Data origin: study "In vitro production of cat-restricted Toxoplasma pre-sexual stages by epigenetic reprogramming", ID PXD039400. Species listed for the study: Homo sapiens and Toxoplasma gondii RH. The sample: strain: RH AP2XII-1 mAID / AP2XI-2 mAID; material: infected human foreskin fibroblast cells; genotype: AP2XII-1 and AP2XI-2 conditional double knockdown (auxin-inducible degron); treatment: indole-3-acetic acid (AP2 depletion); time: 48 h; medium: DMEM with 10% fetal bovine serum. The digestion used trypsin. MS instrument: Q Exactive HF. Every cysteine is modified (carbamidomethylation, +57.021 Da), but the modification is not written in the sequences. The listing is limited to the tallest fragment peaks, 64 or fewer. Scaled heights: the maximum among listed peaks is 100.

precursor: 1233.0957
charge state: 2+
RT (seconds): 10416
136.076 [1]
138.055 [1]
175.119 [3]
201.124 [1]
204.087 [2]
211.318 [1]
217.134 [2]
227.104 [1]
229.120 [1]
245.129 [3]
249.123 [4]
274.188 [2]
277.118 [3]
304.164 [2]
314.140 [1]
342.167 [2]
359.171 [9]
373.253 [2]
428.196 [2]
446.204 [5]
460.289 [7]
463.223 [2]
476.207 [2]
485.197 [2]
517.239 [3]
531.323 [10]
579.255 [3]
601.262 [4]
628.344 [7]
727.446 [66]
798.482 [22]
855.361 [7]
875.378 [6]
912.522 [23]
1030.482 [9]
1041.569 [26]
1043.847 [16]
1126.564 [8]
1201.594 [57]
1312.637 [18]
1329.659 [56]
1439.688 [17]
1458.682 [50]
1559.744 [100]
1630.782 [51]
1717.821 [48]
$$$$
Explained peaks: y1 at 175.12 | int. PF-CO at 217.13 | int. PF at 245.13 | a2 at 249.12 | y2 at 274.19 | b2 at 277.12 | int. PFN at 359.17 | y3 at 373.25 | int. PFNS at 446.20 | y4 at 460.29 | int. PFNSA at 517.24 | y5 at 531.32 | y7 at 727.45 | y8 at 798.48 | y9 at 912.52 | y10 at 1041.57 | y11 at 1201.59 | y12-NH3 at 1312.64 | y12 at 1329.66 | y13 at 1458.68 | y14 at 1559.74 | y15 at 1630.78 | y16 at 1717.82
Interpretation: EFLPFNSATEQCENAPVASVVR - 0.99
Molecular formula: C107H165N29O36S
Theoretical neutral mass: 2464.1693 Da
Backbone bonds with an ion: 16 of 21
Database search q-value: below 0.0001
Source protein: Bacterial alpha-2-macroglobulin MG10 domain-containing protein (BN1205_038390, B9QNR2)
Species: Toxoplasma gondii
Stretches of unproven order: E1-F2, L3-N6, P16-V17